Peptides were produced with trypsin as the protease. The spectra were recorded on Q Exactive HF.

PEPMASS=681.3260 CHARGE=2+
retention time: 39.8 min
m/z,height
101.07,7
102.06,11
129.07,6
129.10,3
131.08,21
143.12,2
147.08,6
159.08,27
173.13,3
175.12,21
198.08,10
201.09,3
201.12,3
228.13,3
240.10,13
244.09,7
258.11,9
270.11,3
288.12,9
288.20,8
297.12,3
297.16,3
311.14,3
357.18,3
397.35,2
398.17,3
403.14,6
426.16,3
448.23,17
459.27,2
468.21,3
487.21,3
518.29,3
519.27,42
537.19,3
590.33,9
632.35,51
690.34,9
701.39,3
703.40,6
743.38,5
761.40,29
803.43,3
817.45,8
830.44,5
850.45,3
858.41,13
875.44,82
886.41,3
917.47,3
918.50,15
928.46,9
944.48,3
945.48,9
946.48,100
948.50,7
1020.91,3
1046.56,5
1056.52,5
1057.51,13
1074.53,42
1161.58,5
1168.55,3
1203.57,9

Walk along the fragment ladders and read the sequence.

Precursor record: m/z 681.3260 | charge 2+ | neutral mass 1360.637 Da.

y ions, from the C-terminus, starting at water plus a proton (19.018):
y1 175.12: +156.10 = R
y2 288.20: +113.08 = L/I
y3 448.23: +160.03 = C(+57.02)
y4 519.27: +71.04 = A
y5 632.35: +113.08 = L/I
y6 761.40: +129.05 = E
y7 875.44: +114.04 = N
y8 946.48: +71.04 = A
y9 1074.53: +128.05 = Q
y10 1203.57: +129.04 = E
Interval from the last y ion to the full peptide (MH+): 158.07 = a gap that could be A + S, or G + T

Series: b; read from: N-terminus; start: a proton (1.007):
b2 159.08: +158.07 = a gap that could be A + S, or G + T
b3 288.12: +129.04 = E
b5 487.21: +199.09 = a gap that could be A + Q

So far the sequence reads (158.07 Da)EQANELAC(cam)LR, with masses in place of the unread parts. Leu and Ile weigh the same, so both are written L.

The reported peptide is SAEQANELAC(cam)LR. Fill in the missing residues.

SA weighs 158.069, for the gap of 158.07.
Peptide mass: 1360.641 Da (calculated).

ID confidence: 0.99
Fragment annotation: 101.07 is immonium Q; 102.06 is immonium E; 131.08 is a2; 159.08 is b2; 175.12 is y1; 201.09 is internal AE; 240.10 is internal EQ-H2O; 244.09 is internal NE; 258.11 is internal EQ; 270.11 is b3-H2O; 288.12 is b3; 288.20 is y2; 357.18 is internal NEL; 398.17 is b4-H2O; 448.23 is y3; 487.21 is b5; 519.27 is y4; 632.35 is y5; 743.38 is y6-H2O; 761.40 is y6; 858.41 is y7-NH3; 875.44 is y7; 928.46 is y8-H2O; 946.48 is y8; 1056.52 is y9-H2O; 1057.51 is y9-NH3; 1074.53 is y9; 1203.57 is y10